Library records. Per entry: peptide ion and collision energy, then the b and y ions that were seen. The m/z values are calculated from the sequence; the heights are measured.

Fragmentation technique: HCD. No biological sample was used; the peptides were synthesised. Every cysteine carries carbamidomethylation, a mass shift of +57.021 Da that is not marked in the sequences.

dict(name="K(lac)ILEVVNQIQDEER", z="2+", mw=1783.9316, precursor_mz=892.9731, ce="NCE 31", ions=[(175.119, 100.0, "y1"), (304.162, 10.5, "y2"), (314.207, 39.9, "b2"), (427.292, 15.4, "b3"), (433.204, 11.3, "y3"), (548.231, 10.6, "y4"), (556.334, 10.9, "b4"), (655.403, 6.6, "b5"), (676.290, 15.8, "y5"), (789.374, 15.0, "y6"), (1031.475, 21.4, "y8"), (1109.656, 2.2, "b9"), (1130.544, 60.8, "y9"), (1229.612, 10.0, "y10"), (1358.655, 10.6, "y11"), (1471.739, 22.7, "y12")])

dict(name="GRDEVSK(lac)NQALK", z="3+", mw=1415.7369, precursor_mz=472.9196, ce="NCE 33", ions=[(147.113, 75.6, "y1"), (214.130, 4.3, "b2"), (229.603, 2.1, "b4++"), (230.150, 4.3, "y4++"), (260.197, 20.6, "y2"), (287.171, 2.4, "y5++"), (322.654, 2.9, "b6++"), (329.157, 16.3, "b3"), (331.234, 19.5, "y3"), (387.229, 6.5, "y6++"), (430.745, 3.9, "y7++"), (458.199, 100.0, "b4"), (459.293, 12.4, "y4"), (543.762, 3.3, "b9++"), (557.268, 42.9, "b5"), (573.336, 49.0, "y5"), (579.281, 5.1, "b10++"), (644.300, 19.1, "b6"), (773.452, 18.5, "y6"), (844.416, 20.9, "b7"), (860.484, 29.6, "y7"), (958.459, 4.8, "b8"), (1157.555, 3.6, "b10")])

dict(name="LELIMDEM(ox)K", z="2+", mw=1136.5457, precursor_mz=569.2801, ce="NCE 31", ions=[(147.113, 17.7, "y1"), (243.134, 100.0, "b2"), (294.148, 30.9, "y2"), (356.218, 23.4, "b3"), (423.191, 10.5, "y3"), (469.302, 3.9, "b4"), (538.218, 13.0, "y4"), (600.343, 0.5, "b5"), (669.258, 41.8, "y5"), (715.370, 0.6, "b6"), (782.342, 22.2, "y6"), (895.426, 34.8, "y7"), (1024.469, 9.4, "y8")])